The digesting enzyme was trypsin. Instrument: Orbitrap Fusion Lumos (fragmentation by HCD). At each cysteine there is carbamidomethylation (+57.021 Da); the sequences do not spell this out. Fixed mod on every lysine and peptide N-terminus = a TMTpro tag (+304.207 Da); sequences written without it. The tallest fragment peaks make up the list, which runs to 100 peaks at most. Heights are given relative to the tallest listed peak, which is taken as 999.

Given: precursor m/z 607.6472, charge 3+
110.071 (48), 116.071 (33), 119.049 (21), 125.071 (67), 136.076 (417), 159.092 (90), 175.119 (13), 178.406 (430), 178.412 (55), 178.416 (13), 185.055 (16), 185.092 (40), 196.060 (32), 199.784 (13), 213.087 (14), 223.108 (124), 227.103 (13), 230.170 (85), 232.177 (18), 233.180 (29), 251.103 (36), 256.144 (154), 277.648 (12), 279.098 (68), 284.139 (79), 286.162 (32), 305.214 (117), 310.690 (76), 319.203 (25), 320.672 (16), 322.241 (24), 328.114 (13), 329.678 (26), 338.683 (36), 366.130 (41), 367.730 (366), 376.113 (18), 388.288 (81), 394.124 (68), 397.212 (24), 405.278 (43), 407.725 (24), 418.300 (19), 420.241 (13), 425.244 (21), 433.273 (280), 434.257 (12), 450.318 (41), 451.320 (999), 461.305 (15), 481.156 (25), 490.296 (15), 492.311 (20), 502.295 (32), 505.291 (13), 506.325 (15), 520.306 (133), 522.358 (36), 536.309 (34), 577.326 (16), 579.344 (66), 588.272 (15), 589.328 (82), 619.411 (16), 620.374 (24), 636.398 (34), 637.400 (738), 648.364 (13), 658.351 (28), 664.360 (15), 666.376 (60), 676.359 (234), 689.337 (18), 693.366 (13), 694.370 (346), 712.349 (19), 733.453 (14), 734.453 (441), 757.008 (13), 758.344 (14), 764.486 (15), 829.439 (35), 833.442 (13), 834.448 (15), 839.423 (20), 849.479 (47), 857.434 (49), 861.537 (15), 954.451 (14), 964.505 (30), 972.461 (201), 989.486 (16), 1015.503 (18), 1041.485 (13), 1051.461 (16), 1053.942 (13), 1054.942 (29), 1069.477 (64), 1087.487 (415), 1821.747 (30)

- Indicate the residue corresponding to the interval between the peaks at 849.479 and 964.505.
  The match is aspartate (D): gap 115.026, residue mass 115.027.

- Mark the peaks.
  451.32: y1+
637.40: y2+
319.20: y2++
734.45: y3+
367.73: y3++
849.48: y4+
425.24: y4++
964.51: y5+
433.27: b1+
520.31: b2+
694.37: b4+
857.43: b5+
972.46: b6+
1087.49: b7+
620.37: y2-NH3+
310.69: y2-NH3++
502.30: b2-H2O+
589.33: b3-H2O+
676.36: b4-H2O+
839.42: b5-H2O+
954.45: b6-H2O+
1069.48: b7-H2O+
405.28: a1+
492.31: a2+
579.34: a3+
666.38: a4+
829.44: a5+
185.09: int. DP-CO
213.09: int. DP
223.11: int. SY-CO
251.10: int. SY
256.14: int. PW-CO
279.10: int. YD
284.14: int. PW
328.11: int. DDP
366.13: int. SYD
394.12: int. YDD
481.16: int. SYDD
136.08: imm Y
159.09: imm W
305.21: tag ion

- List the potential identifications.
    QSSSYDDPWK	firm

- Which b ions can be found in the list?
  b1, b2, b4, b5, b6 and b7.

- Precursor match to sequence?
  From the calculated m/z, 607.6485, an error of -2.2 ppm follows.

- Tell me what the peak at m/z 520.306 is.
  Assignment for m/z 520.306: b2+, i.e. the first 2 residues (QS), charge 1+.

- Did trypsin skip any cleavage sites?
  None present.